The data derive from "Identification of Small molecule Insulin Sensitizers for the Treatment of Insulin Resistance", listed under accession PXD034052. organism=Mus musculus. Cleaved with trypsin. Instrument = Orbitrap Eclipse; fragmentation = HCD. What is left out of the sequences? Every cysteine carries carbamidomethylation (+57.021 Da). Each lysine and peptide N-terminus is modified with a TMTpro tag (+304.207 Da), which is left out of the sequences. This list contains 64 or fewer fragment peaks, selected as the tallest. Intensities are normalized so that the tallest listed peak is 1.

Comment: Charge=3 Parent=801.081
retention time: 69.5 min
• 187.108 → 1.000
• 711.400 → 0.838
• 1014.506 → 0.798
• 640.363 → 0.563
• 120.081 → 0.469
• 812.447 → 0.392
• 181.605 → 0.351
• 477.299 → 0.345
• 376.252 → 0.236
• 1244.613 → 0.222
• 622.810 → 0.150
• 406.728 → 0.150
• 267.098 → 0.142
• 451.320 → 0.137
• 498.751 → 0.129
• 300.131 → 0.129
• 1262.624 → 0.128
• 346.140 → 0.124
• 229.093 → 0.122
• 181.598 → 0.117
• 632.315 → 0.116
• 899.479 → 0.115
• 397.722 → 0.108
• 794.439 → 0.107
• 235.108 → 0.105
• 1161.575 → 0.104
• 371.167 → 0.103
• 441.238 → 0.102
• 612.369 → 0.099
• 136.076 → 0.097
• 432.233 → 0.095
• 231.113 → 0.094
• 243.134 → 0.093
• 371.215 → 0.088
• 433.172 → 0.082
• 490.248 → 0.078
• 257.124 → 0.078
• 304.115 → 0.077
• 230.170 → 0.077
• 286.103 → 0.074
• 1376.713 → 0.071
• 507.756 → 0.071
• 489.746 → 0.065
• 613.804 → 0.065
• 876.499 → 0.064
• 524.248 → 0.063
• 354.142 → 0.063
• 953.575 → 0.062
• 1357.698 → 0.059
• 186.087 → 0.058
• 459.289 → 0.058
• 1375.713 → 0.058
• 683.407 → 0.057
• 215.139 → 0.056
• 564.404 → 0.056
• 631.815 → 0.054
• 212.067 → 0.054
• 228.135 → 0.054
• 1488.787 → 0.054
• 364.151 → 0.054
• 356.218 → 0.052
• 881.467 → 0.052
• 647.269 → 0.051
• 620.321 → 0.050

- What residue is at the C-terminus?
  A, alanine.

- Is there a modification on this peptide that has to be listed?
  No, none.

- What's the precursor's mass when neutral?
  2400.221 Da, from (m/z − 1.00728) × 3.

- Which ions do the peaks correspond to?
  y2 187.108, b4 711.400, b7 1014.506, b3 640.363, Imm-F 120.081, b5 812.447, b2 477.299, b1 376.252, b9-H2O 1244.613, int(NNA) 300.131, b9 1262.624, int(DFT-H2O) 346.140, int(NN) 229.093, b6 899.479, b5-H2O 794.439, int(YA) 235.108, b8 1161.575, int(NNAA) 371.167, a3 612.369, Imm-Y 136.076, int(LE) 243.134, int(NAA) 257.124, int(TSD) 304.115, int(TSD-H2O) 286.103, b10 isotope 1376.713, b10-H2O 1357.698, int(NA) 186.087, b2-H2O 459.289, b10 1375.713, a4 683.407, int(TL) 215.139, int(LN) 228.135, b11 1488.787, int(DFT) 364.151, int(LLE) 356.218, b6-H2O 881.467

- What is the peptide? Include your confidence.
  - ATYATSDFTLLELNNAANPA (secure, 99%)

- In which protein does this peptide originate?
  Protease 1 (P15636, Achromobacter lyticus), residues 312 to 331.

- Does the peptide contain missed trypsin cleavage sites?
  No missed cleavages.